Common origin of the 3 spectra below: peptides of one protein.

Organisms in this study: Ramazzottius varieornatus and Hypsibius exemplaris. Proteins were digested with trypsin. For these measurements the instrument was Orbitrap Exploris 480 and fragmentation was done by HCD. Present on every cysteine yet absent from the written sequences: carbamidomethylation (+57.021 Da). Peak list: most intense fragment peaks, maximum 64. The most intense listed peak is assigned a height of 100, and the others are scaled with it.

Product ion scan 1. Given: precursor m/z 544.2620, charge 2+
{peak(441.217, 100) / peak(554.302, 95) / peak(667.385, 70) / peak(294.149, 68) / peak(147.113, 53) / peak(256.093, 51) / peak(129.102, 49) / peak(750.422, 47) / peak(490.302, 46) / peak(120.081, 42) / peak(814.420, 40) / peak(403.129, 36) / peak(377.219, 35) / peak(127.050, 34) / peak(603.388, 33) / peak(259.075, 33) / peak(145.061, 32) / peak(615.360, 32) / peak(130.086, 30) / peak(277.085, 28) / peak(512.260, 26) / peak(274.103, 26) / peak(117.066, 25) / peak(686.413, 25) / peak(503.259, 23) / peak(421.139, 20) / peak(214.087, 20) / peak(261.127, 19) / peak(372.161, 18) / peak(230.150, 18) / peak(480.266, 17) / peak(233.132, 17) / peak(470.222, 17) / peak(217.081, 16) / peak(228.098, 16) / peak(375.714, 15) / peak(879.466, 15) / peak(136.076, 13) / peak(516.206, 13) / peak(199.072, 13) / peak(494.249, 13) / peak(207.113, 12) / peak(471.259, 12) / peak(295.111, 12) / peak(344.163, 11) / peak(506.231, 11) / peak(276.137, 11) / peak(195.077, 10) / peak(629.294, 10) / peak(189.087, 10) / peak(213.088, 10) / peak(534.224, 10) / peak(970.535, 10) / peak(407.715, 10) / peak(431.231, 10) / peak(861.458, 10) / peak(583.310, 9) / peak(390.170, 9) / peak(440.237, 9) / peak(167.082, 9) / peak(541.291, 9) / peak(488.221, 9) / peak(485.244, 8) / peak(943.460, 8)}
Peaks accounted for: 147.113: y1 +K | 294.149: y2 +M(+15.99) | 441.217: y3 +F | 554.302: y4 +L | 667.385: y5 +I | 814.420: y6 +M(+15.99) | 407.715: y6^2 | 943.460: y7 +E | 145.061: b2 +GS | 274.103: b3 +E | 421.139: b4 +M(+15.99) | 534.224: b5 +I | 129.102: y1-18 | 130.086: y1-17 | 230.150: y2-64 | 276.137: y2-18 | 377.219: y3-64 | 490.302: y4-64 | 603.388: y5-64 | 750.422: y6-64 | 375.714: y6-64^2 | 879.466: y7-64 | 127.050: b2-18 | 256.093: b3-18 | 403.129: b4-18 | 470.222: b5-64 | 583.310: b6-64 | 629.294: b6-18 | 117.066: a2 | 506.231: a5 | 512.260: precursor-64^2 | 189.087: int. SE-28 | 199.072: int. SE-18 | 217.081: int. SE | 233.132: int. M(+15.99)I-28 | 259.075: int. EM(+15.99)-18 | 261.127: int. M(+15.99)I | 277.085: int. EM(+15.99) | 295.111: int. FM(+15.99) | 372.161: int. EM(+15.99)I-18 | 390.170: int. EM(+15.99)I | 120.081: immonium F
Putative peptide: GSEM(+15.99)ILFM(+15.99)K (prob. 99%)

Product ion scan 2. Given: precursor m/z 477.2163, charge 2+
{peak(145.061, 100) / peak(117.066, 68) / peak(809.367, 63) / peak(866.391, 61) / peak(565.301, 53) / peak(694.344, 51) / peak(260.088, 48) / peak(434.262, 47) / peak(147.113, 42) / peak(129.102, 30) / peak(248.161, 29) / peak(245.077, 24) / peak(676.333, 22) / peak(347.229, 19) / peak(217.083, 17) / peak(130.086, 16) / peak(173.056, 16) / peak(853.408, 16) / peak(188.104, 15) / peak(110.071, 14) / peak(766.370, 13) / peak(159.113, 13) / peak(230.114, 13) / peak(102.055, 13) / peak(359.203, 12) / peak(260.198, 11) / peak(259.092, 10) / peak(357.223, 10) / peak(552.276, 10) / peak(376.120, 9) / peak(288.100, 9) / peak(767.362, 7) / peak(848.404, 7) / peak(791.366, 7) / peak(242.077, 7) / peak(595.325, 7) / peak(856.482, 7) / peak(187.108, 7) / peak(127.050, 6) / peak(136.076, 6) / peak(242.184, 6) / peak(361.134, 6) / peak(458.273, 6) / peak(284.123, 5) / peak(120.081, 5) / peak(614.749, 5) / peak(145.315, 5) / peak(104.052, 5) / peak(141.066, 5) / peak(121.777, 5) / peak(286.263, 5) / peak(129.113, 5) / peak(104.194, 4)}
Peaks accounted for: 147.113: y1 +K | 260.198: y2 +L | 347.229: y3 +S | 434.262: y4 +S | 565.301: y5 +M | 694.344: y6 +E | 809.367: y7 +D | 866.391: y8 +G | 145.061: b2 +SG | 260.088: b3 +D | 129.102: y1-18 | 130.086: y1-17 | 242.184: y2-18 | 676.333: y6-18 | 791.366: y7-18 | 127.050: b2-18 | 242.077: b3-18 | 117.066: a2 | 173.056: int. GD | 217.083: int. DE-28 | 245.077: int. DE | 376.120: int. DEM | 102.055: immonium E | 104.052: immonium M
Putative peptide: SGDEMSSLK (prob. 99%)

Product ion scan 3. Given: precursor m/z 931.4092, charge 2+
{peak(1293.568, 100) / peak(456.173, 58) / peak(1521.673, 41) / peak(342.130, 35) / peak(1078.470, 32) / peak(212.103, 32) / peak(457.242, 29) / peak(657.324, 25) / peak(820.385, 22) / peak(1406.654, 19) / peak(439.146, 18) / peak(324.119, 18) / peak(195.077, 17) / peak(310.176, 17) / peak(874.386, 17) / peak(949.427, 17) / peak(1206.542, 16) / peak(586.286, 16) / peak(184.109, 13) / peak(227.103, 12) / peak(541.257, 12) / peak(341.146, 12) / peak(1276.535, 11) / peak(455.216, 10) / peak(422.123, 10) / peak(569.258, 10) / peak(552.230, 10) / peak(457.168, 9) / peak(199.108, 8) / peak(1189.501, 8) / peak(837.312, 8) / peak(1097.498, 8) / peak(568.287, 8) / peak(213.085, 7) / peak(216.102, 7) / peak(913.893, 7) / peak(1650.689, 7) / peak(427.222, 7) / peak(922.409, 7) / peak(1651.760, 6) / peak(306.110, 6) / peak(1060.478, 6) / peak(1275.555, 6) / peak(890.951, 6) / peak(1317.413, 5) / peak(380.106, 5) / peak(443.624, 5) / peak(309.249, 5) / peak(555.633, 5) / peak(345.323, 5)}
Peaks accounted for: 310.176: y2 +YK | 457.242: y3 +F | 586.286: y4 +E | 657.324: y5 +A | 820.385: y6 +Y | 949.427: y7 +E | 1078.470: y8 +E | 1206.542: y9 +Q | 1293.568: y10 +S | 1406.654: y11 +I | 1521.673: y12 +D | 874.386: y14^2 +PE | 212.103: b2 +NP | 341.146: b3 +E | 456.173: b4 +D | 569.258: b5 +I | 1276.535: b11 | 1189.501: y9-17 | 1275.555: y10-18 | 195.077: b2-17 | 324.119: b3-17 | 439.146: b4-17 | 552.230: b5-17 | 184.109: a2 | 922.409: precursor-18^2 | 199.108: int. PE-28 | 227.103: int. PE | 342.130: int. PED | 455.216: int. PEDI
Putative peptide: NPEDISQEEYAEFYK (prob. 99%)

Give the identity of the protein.
HSP90-2 (RvY_12993-1, A0A1D1VLC6, Ramazzottius varieornatus).

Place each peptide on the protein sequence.
GSEMILFMK (177-185), NPEDISQEEYAEFYK (294-308), SGDEMSSLK (464-472).

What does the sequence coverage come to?
covered=33; length=728 residues; coverage=5%